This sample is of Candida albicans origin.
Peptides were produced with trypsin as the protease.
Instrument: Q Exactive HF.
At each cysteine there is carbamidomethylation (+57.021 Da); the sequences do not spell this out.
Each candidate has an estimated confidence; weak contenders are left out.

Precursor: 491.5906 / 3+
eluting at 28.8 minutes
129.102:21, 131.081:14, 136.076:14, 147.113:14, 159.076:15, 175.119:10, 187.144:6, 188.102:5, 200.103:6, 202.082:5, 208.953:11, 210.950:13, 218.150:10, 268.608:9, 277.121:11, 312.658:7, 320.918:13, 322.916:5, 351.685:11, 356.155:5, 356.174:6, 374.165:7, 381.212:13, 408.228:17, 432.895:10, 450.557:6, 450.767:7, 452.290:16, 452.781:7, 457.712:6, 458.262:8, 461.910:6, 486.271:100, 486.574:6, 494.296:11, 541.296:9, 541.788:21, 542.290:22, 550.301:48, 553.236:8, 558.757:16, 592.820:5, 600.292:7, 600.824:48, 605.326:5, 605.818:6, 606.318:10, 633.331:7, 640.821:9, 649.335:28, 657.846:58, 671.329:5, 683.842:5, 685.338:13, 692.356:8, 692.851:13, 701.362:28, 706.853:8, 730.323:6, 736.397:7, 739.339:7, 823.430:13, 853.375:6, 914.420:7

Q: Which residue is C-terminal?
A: R, that is, arginine.

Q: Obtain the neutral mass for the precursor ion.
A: 1471.750 Da, where the mass equals 3 times (m/z − 1.00728).

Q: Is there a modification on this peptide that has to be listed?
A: None.

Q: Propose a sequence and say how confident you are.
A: ASNTQGVLGEQGRR [confident]

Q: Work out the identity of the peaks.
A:
175.119 → y1
351.685 → y6 2+
408.228 → y7 2+
486.271 → y9 2+
550.301 → y10 2+
600.824 → y11 2+
657.846 → y12 2+
701.362 → y13 2+
159.076 → b2
374.165 → b4
685.338 → y6-NH3
541.296 → y10-H2O 2+
541.788 → y10-NH3 2+
649.335 → y12-NH3 2+
692.356 → y13-H2O 2+
692.851 → y13-NH3 2+
356.155 → b4-H2O
640.821 → b13-H2O 2+
131.081 → a2
202.082 → internal SN
542.290 → y10-NH3 2+ isotope

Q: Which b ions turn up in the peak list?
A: b2 and b4.